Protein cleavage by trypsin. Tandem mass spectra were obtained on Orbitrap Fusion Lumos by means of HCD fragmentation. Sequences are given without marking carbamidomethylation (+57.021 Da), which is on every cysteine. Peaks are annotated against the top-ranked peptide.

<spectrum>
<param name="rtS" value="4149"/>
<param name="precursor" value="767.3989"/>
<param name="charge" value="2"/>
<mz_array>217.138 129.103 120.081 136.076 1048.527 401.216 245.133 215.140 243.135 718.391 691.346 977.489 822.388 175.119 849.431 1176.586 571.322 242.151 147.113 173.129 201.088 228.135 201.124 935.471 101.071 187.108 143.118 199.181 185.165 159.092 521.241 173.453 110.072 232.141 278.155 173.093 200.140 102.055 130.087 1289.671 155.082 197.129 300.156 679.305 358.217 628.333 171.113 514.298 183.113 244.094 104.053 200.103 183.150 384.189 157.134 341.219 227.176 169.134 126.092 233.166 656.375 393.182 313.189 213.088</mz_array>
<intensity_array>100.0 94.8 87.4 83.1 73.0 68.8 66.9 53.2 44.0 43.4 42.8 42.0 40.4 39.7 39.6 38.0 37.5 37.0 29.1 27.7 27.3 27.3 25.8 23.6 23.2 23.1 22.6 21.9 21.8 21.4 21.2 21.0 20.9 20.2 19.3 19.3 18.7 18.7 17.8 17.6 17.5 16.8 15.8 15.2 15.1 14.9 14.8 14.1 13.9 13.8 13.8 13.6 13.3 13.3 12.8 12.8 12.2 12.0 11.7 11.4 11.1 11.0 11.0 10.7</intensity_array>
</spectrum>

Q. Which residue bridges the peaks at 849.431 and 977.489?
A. They sit 128.058 apart, and that matches glutamine (Q) (residue mass 128.059).

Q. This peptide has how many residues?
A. The peptide is 13 residues long.

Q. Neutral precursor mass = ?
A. 1532.783 Da, where the mass equals 2 times (m/z − 1.00728).

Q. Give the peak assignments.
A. {"101.071": "imm Q", "102.055": "imm E", "104.053": "imm M", "120.081": "imm F", "175.119": "y1", "217.138": "a2", "245.133": "b2", "313.189": "int(LQA)", "358.217": "b3", "384.189": "y3-NH3", "401.216": "y3", "514.298": "y4", "571.322": "y5", "718.391": "y6", "849.431": "y7", "977.489": "y8", "1048.527": "y9", "1176.586": "y10", "1289.671": "y11"}

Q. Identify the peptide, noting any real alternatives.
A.
#1 MLLQAQMFGLPER - near certain

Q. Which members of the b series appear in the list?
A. b2 and b3.

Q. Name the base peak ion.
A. The annotation at m/z 217.138 is a2, which stands for the first 2 residues (ML), charge 1+, minus CO.

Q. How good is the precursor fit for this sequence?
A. With a calculated m/z of 767.3994, the error comes to -0.7 ppm.

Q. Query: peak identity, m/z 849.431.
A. m/z 849.431 is identified as y7, representing the last 7 residues (MFGLPER), charge 1+.